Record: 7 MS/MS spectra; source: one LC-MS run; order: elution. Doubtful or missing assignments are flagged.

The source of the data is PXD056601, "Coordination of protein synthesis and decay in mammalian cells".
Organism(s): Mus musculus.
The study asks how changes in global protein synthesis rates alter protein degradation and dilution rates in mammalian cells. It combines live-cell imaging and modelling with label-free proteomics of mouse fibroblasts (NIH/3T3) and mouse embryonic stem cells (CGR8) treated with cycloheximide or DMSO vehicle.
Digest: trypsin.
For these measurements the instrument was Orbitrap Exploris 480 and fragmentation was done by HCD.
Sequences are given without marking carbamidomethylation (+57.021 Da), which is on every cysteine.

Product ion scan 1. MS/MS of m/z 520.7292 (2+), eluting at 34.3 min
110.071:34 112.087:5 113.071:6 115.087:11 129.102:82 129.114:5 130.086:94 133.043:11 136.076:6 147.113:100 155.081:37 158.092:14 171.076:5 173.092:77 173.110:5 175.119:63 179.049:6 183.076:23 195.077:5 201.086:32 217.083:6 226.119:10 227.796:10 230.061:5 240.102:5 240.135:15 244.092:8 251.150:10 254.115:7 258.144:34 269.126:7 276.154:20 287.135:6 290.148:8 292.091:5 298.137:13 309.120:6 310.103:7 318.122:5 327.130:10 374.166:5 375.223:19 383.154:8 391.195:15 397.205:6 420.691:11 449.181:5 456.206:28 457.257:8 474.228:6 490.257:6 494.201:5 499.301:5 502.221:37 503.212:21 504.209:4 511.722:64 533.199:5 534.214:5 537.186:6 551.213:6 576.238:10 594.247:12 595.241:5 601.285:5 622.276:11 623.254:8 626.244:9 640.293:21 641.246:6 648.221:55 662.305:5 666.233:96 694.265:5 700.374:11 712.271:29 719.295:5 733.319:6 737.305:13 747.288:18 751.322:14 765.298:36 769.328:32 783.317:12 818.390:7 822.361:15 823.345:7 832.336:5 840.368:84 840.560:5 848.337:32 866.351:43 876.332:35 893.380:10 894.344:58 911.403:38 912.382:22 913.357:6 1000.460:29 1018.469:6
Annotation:
y1: 147.11
y2: 276.15
y3: 375.22
y4: 490.26
y6: 769.33
y7: 840.37
y7++: 420.69
y8: 911.40
y8++: 456.21
b2: 201.09
b5: 551.21
b6: 666.23
b7: 765.30
b8: 894.34
y1-H2O: 129.10
y1-NH3: 130.09
y2-H2O: 258.14
y5-NH3: 601.29
y6-H2O: 751.32
y7-H2O: 822.36
y7-NH3: 823.35
b2-H2O: 183.08
b3-H2O: 254.12
b5-H2O: 533.20
b6-H2O: 648.22
b7-H2O: 747.29
b8-H2O: 876.33
a2: 173.09
a7: 737.31
a8: 866.35
p-H2O++: 511.72
internal QD: 244.09
Candidate peptides:
#1 EAAEQDVEK, carrying a sodium ion in place of a proton (+21.982 Da) at an undetermined site	90%

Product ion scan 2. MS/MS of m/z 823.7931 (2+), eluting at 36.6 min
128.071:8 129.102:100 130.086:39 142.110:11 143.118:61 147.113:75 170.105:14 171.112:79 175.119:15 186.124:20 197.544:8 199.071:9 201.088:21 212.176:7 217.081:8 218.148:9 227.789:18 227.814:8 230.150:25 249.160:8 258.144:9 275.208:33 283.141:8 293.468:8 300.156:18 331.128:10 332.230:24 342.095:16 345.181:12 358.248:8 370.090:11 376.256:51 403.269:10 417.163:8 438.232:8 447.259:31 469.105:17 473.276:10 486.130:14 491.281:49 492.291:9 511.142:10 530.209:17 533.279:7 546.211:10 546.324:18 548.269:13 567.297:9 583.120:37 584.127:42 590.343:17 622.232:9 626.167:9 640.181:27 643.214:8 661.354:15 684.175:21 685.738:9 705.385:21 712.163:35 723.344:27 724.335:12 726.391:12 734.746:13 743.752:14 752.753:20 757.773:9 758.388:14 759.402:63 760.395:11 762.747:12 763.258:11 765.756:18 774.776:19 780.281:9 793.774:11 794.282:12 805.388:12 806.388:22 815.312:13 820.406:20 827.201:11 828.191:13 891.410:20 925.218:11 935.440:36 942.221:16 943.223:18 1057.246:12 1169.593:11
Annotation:
y1: 147.11
y2: 275.21
y3: 376.26
y4: 491.28
y5: 590.34
y6: 705.39
y7: 820.41
y8: 935.44
b2: 171.11
b3: 300.16
b5: 583.12
b6: 712.16
b7: 827.20
b8: 942.22
b9: 1057.25
y1-H2O: 129.10
y1-NH3: 130.09
y3-H2O: 358.25
y4-H2O: 473.28
y13-NH3++: 765.76
a2: 143.12
b8 iso1: 943.22
Candidate peptides:
#1 VAEDDEDDDVDTKK + an iron(III) ion in place of three protons (+52.911 Da) (site open)	90%

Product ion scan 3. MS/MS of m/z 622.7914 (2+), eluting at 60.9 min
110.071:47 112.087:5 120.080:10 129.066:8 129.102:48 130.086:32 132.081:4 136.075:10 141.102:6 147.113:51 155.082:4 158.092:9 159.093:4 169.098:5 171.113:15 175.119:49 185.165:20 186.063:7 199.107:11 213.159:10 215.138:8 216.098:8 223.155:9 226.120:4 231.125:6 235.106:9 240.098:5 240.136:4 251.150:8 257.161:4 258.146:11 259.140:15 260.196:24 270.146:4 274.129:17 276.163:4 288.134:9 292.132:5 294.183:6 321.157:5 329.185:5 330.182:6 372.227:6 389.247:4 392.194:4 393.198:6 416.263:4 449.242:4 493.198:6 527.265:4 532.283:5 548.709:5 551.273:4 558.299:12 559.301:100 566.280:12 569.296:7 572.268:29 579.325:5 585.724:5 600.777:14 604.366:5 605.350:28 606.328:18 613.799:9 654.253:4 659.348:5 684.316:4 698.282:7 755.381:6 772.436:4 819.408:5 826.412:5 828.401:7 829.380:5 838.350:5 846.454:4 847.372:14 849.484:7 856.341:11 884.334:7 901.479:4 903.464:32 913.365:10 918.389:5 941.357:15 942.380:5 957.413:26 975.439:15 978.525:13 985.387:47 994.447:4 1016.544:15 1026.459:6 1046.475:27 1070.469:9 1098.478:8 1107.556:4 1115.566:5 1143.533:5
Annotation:
y1: 147.11
y2: 260.20
y6: 684.32
y7: 847.37
y8: 975.44
y9: 1046.48
y10: 1143.53
y10++: 572.27
b2: 199.11
b3: 270.15
b6: 698.28
b8: 856.34
b9: 985.39
b10: 1098.48
y1-H2O: 129.10
y1-NH3: 130.09
a2: 171.11
a10: 1070.47
Imm-Y: 136.08
Candidate peptides:
#1 TPAQYDASELK with a sodium ion in place of a proton (+21.982 Da) (unlocalised)	90%

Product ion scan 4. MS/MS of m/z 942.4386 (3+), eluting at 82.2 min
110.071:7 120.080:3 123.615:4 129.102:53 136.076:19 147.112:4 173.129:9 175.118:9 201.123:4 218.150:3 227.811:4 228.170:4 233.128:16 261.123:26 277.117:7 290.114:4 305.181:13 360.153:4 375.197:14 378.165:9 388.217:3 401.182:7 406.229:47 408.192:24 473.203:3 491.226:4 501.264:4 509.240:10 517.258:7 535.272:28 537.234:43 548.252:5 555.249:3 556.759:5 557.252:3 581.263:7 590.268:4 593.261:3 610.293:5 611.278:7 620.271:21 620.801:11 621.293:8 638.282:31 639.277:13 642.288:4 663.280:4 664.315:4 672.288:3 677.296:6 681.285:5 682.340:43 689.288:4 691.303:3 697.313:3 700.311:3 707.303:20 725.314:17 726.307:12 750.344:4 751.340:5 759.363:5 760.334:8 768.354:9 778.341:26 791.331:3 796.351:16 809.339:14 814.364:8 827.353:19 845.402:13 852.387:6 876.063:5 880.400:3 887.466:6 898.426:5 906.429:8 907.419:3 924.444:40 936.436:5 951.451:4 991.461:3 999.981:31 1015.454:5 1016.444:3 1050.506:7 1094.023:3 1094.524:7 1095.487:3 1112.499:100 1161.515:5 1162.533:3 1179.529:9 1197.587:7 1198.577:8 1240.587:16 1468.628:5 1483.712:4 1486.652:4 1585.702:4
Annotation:
y1: 175.12
y3: 375.20
y6: 751.34
y7: 852.39
y8: 1015.45
y9: 1112.50
y9++: 556.76
y10: 1240.59
y10++: 620.80
y13: 1483.71
y17++: 951.45
y18++: 999.98
y19++: 1050.51
y20++: 1094.02
y21++: 1162.53
b2: 201.12
b6: 639.28
b7: 726.31
b8: 827.35
b12: 1179.53
b12++: 590.27
b14++: 700.31
b15: 1486.65
b16: 1585.70
y4-NH3: 473.20
y5-NH3: 620.27
y9-NH3: 1095.49
y18-NH3++: 991.46
b8-H2O: 809.34
b12-H2O: 1161.52
b12-H2O++: 581.26
b14-H2O++: 691.30
b15-H2O: 1468.63
a2: 173.13
a6: 611.28
p-H2O+++: 936.44
Imm-H: 110.07
Imm-F: 120.08
Imm-Y: 136.08
y20++ iso1: 1094.52
Candidate peptides:
#1 SLEGDHSTPPSAYGSVKPYTNFDAER	99%

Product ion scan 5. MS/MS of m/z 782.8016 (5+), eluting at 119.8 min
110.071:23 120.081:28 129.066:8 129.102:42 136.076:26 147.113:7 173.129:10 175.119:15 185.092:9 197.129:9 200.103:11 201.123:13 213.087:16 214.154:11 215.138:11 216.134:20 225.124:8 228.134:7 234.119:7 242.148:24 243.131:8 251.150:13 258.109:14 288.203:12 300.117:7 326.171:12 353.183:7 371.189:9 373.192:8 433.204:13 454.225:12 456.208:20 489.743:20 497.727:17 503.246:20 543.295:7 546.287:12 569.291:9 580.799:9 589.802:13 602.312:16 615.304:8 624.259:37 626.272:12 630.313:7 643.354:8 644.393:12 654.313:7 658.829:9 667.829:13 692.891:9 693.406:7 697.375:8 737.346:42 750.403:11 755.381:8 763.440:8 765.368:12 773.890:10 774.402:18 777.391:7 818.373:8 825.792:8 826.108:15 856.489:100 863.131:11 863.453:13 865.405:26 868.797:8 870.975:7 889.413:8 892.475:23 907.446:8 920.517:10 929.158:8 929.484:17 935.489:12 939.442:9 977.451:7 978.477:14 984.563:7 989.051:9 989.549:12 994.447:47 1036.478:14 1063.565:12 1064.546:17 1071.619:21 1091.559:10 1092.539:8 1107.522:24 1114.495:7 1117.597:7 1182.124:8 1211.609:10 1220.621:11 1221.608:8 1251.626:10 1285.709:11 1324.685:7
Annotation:
y1: 175.12
y2: 288.20
y8: 856.49
y10: 1071.62
y12: 1285.71
y12++: 643.35
y13++: 692.89
y14++: 750.40
y16++: 870.98
y17++: 920.52
y18++: 989.05
y20++: 1117.60
y21++: 1182.12
y22+++: 826.11
y23+++: 868.80
y24+++: 892.48
y32+++: 1220.62
b2: 251.15
b5: 624.26
b6: 737.35
b7: 865.41
b7++: 433.20
b8: 994.45
b8++: 497.73
b9: 1107.52
b13++: 774.40
internal PDL: 326.17
internal PDLTAA: 569.29
Imm-H: 110.07
y18++ iso1: 989.55
Candidate peptides:
#1 LHDEEIQELQAQIQ[Deamidated]EQHVQIDVDVSKPDLTAALR	35%
#2 LHDEEIQELQ[Deamidated]AQIQEQHVQIDVDVSKPDLTAALR	25%
#3 LHDEEIQELQAQIQEQHVQIDVDVSKPDLTAALR isolated at M+1	20%
#4 LHDEEIQELQAQ[Deamidated]IQEQHVQIDVDVSKPDLTAALR	10%

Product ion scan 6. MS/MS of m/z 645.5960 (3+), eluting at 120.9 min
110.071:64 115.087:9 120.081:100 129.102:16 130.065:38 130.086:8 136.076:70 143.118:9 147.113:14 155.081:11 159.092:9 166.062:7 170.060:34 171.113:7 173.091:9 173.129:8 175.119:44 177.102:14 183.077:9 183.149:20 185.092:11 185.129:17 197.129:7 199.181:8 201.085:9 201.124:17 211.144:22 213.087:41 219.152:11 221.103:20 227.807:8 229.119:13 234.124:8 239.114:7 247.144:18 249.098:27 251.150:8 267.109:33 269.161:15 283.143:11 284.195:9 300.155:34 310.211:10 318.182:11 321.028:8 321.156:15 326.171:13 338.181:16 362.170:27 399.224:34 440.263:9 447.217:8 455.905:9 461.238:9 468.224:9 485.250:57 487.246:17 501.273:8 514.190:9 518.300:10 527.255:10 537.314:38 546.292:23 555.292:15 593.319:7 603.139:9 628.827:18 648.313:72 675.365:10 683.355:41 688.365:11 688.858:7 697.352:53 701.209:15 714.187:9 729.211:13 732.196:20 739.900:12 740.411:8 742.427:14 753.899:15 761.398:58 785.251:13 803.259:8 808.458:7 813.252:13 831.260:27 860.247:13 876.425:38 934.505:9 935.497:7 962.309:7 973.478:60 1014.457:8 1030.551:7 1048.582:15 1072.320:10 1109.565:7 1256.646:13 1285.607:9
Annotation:
y1: 175.12
y2: 338.18
y3: 485.25
y4: 648.31
y5: 761.40
y6: 876.43
y7: 973.48
y7++: 487.25
b2: 267.11
b5: 732.20
b6: 831.26
b7: 962.31
y2-NH3: 321.16
y3-NH3: 468.22
b2-H2O: 249.10
b5-H2O: 714.19
b6-H2O: 813.25
a2: 239.11
internal PD-CO: 185.09
internal DL-CO: 201.12
internal PD: 213.09
internal DL: 229.12
internal PDL: 326.17
Imm-H: 110.07
Imm-F: 120.08
Imm-Y: 136.08
Imm-W: 159.09
Candidate peptides:
#1 EHPWEVMPDLYFYR plus an iron(III) ion in place of three protons (+52.911 Da), site not determined	90%

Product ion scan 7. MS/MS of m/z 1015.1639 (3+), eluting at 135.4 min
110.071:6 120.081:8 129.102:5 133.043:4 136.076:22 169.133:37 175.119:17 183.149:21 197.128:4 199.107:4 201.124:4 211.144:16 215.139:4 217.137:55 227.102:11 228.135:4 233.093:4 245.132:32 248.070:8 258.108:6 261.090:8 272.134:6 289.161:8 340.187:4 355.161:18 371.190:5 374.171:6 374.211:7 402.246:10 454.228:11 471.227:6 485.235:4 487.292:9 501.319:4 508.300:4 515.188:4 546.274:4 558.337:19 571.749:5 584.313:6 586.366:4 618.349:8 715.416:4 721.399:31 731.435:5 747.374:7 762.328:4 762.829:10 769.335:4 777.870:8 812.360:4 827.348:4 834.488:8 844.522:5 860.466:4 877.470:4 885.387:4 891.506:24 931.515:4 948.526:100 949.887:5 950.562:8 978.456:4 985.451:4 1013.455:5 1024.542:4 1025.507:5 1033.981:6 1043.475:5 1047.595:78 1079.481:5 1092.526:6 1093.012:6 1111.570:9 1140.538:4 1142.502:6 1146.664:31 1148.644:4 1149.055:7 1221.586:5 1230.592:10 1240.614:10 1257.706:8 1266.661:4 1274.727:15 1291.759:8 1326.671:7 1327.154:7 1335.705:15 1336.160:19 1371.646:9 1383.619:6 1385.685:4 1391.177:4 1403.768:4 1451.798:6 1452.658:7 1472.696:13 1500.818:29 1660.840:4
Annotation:
y1: 175.12
y2: 289.16
y3: 402.25
y4: 501.32
y5: 558.34
y6: 721.40
y7: 834.49
y8: 891.51
y9: 948.53
y10: 1047.60
y11: 1146.66
y12: 1274.73
y13: 1403.77
y14: 1500.82
y15: 1660.84
b2: 245.13
b9: 1142.50
y2-NH3: 272.13
y12-NH3: 1257.71
y24-H2O++: 1391.18
a2: 217.14
internal PE-CO: 199.11
internal PE: 227.10
internal QV: 228.14
internal EQ: 258.11
internal PEQ: 355.16
internal EIQ: 371.19
internal PEQV: 454.23
internal QCPE: 515.19
Imm-C(cam): 133.04
Imm-Y: 136.08
Candidate peptides:
#1 LMEP[Oxidation]IYLVEIQCPEQVVGGIYGVLNR and a calcium ion in place of two protons (+37.947 Da), position not fixed by the fragments	60%
#2 LM[Oxidation]EPIYLVEIQCPEQVVGGIYGVLNR plus a calcium ion in place of two protons (+37.947 Da), site not determined	25%
The site of the modification is ambiguous.